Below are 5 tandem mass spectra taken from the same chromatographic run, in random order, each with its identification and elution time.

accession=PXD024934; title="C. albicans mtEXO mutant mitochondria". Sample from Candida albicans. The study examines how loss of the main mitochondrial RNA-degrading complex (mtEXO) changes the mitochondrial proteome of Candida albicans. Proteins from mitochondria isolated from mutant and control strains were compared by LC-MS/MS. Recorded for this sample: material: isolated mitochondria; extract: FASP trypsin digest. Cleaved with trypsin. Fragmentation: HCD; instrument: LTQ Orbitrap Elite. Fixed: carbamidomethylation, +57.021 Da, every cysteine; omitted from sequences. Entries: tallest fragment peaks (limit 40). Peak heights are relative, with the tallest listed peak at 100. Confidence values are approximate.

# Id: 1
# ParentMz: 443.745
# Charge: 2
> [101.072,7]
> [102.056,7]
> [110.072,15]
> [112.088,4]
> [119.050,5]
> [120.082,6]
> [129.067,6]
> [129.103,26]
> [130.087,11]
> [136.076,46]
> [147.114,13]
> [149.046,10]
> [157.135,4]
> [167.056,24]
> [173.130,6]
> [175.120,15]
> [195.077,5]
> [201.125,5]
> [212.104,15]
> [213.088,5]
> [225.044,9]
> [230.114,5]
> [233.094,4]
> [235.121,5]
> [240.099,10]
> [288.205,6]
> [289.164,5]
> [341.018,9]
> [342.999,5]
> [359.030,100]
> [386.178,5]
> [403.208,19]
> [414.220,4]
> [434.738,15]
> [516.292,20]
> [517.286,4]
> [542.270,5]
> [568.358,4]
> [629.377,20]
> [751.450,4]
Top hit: QELLNNR, almost certain
Fragment assignments:
- 175.120: y1
- 289.164: y2
- 403.208: y3
- 516.292: y4
- 629.377: y5
- 386.178: y3-NH3
- 240.099: b2-H2O
- 101.072: a1
- 230.114: a2
- 434.738: prec-H2O²⁺
- 102.056: Imm-E
- 112.088: Imm-R-NH3
Elution time: 30.9 minutes

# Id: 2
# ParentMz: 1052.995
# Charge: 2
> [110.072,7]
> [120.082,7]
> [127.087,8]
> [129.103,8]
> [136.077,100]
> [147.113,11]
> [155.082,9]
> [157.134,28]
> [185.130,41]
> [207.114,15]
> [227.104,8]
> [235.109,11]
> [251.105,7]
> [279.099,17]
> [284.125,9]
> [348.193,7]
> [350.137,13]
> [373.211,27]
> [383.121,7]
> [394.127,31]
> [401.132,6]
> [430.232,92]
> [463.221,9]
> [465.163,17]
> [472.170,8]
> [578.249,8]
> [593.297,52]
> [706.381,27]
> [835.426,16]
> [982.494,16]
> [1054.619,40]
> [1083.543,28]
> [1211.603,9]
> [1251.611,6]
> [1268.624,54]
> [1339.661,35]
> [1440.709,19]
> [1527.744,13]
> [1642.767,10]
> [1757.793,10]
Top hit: IAYDDSTAGQTFELYGPEK, almost certain
Fragment assignments:
- 147.113: y1
- 373.211: y3
- 430.232: y4
- 593.297: y5
- 706.381: y6
- 835.426: y7
- 982.494: y8
- 1083.543: y9
- 1211.603: y10
- 1268.624: y11
- 1339.661: y12
- 1440.709: y13
- 1527.744: y14
- 1642.767: y15
- 1757.793: y16
- 185.130: b2
- 348.193: b3
- 463.221: b4
- 578.249: b5
- 129.103: y1-H2O
- 157.134: a2
- 127.087: internal-GP-CO
- 155.082: internal-GP
- 207.114: internal-AY-CO
- 227.104: internal-PE
- 235.109: internal-AY
- 251.105: internal-YD-CO
- 279.099: internal-YD
- 284.125: internal-GPE
- 350.137: internal-AYD
- 394.127: internal-YDD
- 465.163: internal-AYDD
- 120.082: Imm-F
- 136.077: Imm-Y
Elution time: 96.6 minutes

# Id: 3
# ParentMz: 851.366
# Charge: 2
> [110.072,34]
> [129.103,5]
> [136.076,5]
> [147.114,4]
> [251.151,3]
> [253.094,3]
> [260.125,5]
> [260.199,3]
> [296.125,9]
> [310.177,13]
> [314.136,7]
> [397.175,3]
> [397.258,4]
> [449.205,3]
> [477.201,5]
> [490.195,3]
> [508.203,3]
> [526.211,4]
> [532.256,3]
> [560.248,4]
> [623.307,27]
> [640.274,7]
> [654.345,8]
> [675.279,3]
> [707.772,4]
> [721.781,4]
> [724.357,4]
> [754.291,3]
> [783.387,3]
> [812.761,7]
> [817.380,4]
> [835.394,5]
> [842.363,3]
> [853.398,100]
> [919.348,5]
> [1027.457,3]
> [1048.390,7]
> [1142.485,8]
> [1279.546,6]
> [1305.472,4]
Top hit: TGTYHDEDEPCHLK, almost certain
Fragment assignments:
- 147.114: y1
- 260.199: y2
- 397.258: y3
- 654.345: y5
- 783.387: y6
- 1027.457: y8
- 1142.485: y9
- 1279.546: y10
- 640.274: y10²⁺
- 260.125: b3
- 560.248: b5
- 675.279: b6
- 919.348: b8
- 1048.390: b9
- 1305.472: b11
- 129.103: y1-H2O
- 532.256: a5
- 842.363: prec-H2O²⁺
- 110.072: Imm-H
- 136.076: Imm-Y
Elution time: 29.0 minutes

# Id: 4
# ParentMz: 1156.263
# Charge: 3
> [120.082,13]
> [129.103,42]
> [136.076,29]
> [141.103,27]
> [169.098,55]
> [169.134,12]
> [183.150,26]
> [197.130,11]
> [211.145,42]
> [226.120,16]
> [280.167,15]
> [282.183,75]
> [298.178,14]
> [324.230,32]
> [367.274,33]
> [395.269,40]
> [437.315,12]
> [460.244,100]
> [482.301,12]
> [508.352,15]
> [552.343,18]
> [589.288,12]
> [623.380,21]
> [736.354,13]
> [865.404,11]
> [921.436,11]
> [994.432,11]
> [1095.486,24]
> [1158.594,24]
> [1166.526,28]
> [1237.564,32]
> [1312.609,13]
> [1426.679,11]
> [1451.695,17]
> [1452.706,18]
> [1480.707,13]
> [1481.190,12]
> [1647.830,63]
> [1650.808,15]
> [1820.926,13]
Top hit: APLILDLYAESDYNKLPVTLAATEEFEPSEK, almost certain
Fragment assignments:
- 460.244: y4
- 589.288: y5
- 736.354: y6
- 865.404: y7
- 994.432: y8
- 1095.486: y9
- 1166.526: y10
- 1237.564: y11
- 1451.695: y13
- 1647.830: y15
- 169.098: b2
- 282.183: b3
- 395.269: b4
- 508.352: b5
- 623.380: b6
- 129.103: y1-H2O
- 141.103: a2
- 367.274: a4
- 169.134: internal-PV-CO
- 183.150: internal-PL-CO
- 197.130: internal-PV
- 211.145: internal-PL
- 280.167: internal-PVT-H2O
- 298.178: internal-PVT
- 324.230: internal-PLI
- 437.315: internal-PLIL
- 482.301: internal-PVTLA
- 552.343: internal-PLILD
- 120.082: Imm-F
- 136.076: Imm-Y
- 1452.706: y13+i
Elution time: 159.9 minutes

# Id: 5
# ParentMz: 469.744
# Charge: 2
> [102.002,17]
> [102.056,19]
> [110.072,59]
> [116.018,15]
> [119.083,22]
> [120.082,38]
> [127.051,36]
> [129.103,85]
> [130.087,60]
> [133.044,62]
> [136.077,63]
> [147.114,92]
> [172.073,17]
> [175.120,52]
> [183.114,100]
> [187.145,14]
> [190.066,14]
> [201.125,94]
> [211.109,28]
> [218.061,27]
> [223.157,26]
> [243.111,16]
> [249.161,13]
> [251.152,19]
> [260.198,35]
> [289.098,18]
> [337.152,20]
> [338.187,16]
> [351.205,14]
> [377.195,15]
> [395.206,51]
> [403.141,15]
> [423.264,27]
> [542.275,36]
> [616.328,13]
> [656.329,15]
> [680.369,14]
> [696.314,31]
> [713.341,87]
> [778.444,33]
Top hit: CGANIYLK, almost certain
Fragment assignments:
- 147.114: y1
- 260.198: y2
- 423.264: y3
- 778.444: y7
- 218.061: b2
- 289.098: b3
- 403.141: b4
- 129.103: y1-H2O
- 130.087: y1-NH3
- 133.044: a1
- 190.066: a2
- 243.111: internal-GAN
- 136.077: Imm-Y
Elution time: 43.9 minutes